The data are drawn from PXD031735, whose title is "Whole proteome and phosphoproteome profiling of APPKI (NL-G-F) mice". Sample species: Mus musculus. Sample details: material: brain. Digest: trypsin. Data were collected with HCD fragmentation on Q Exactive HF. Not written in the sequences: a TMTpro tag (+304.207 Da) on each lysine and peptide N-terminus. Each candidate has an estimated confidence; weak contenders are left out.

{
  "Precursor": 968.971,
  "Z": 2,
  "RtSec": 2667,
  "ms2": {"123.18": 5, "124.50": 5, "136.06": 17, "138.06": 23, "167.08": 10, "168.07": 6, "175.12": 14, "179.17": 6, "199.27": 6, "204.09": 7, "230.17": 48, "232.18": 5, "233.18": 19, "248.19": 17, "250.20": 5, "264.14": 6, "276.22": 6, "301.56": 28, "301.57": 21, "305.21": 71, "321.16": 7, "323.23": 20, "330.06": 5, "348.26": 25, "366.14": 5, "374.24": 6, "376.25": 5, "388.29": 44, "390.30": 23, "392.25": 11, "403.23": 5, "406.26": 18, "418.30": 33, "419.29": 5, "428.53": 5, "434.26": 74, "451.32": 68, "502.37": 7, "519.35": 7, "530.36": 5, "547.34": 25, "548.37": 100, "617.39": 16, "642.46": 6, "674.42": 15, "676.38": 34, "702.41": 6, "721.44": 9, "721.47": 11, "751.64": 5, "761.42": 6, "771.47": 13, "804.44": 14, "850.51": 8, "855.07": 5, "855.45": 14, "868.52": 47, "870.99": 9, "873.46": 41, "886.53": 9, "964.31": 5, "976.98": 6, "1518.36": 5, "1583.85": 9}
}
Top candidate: EIEQS[+79.9663]PPGS[+79.9663]PK, 99%
Chemical formula: C66[13C]14H133N15[15N]4O31P2; Theoretical neutral mass: 1935.9241 Da; Cleavages seen: 6 of 10; Source protein: Calcium-binding tyrosine phosphorylation-regulated protein (Cabyr, Q9D424); Protein's organism: Mus musculus; Precursor neutral mass: 1935.927 Da; Stretches of unproven order: S5-S9
What each peak is: 548.37 y(2) | 434.26 b(1) | 305.21 whole tag | 451.32 y(1) | 868.52 y(6)-H3PO4 | 873.46 b(5)-H3PO4 | 676.38 b(3) | 547.34 b(2) | 406.26 a(1) | 617.39 y(3)-H3PO4 | 674.42 y(4)-H3PO4 | 804.44 b(4) | 771.47 y(5)-H3PO4 | 519.35 a(2) | 530.36 y(2)-H2O